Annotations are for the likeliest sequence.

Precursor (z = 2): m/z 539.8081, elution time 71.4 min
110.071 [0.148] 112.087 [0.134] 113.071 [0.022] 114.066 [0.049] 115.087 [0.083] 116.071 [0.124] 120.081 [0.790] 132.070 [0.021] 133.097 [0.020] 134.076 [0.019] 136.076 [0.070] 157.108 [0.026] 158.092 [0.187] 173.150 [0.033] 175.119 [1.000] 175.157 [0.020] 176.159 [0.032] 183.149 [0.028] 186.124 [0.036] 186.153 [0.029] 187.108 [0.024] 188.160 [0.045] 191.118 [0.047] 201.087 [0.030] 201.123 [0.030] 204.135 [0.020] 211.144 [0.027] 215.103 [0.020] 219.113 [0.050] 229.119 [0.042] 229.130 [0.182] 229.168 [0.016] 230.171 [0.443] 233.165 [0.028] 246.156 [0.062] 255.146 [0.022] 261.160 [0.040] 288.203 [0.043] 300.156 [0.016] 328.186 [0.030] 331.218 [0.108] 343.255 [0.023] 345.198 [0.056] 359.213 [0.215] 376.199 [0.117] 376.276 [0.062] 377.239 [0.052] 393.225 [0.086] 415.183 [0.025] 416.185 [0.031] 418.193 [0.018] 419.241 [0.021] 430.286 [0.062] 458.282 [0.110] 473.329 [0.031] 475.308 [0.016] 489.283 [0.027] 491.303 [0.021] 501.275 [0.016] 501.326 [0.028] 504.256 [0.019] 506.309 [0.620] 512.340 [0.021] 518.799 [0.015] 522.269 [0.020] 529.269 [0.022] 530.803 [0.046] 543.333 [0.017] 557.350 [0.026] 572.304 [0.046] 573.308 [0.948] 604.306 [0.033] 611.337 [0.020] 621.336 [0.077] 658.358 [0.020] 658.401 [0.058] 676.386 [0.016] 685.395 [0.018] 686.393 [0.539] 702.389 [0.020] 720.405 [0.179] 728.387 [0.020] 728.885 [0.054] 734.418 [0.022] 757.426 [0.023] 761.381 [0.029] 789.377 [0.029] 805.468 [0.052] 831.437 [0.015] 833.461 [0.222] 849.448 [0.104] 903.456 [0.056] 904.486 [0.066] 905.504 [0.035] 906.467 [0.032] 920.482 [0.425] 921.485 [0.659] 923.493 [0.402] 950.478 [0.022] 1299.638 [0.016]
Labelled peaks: y1 +R (175.119) | y2 +A (246.156) | y3 +F (393.225) | y4 +I (506.309) | y5 +D (621.336) | y6 +V (720.405) | b1 +(+229.16)-E (359.213) | b2 +V (458.282) | b3 +D (573.308) | b4 +I (686.393) | b5 +F (833.461) | y1-H2O (157.108) | y1-NH3 (158.092) | y2-NH3 (229.130) | y3-NH3 (376.199) | y4-NH3 (489.283) | y5-NH3 (604.306) | y6-H2O (702.389) | a1 (331.218) | a2 (430.286) | a4 (658.401) | a5 (805.468) | precursor-H2O^2 (530.803) | internal VD-CO (187.108) | internal FA-CO (191.118) | internal DI-CO (201.123) | internal VD (215.103) | internal FA (219.113) | internal DI (229.119) | internal IF-CO (233.165) | internal IF (261.160) | internal VDI (328.186) | immonium R-NH3 (112.087) | immonium F (120.081) | tag ion (230.171)
Shortlist:
1. (+229.16)-EVDIFAR | 99%
Mods: a TMT 6/10/11-plex tag on the N-terminus; Molecular formula: C46[13C]4H80N11[15N]O14; Error: -0.5 ppm; Precursor neutral mass: 1077.602 Da; Order taken from the database: none

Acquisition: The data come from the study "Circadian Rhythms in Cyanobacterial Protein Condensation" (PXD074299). The sample comes from Synechococcus elongatus PCC 7942 = FACHB-805. The proteins underwent trypsin digestion. Instrument: Orbitrap Fusion Lumos (fragmentation by HCD).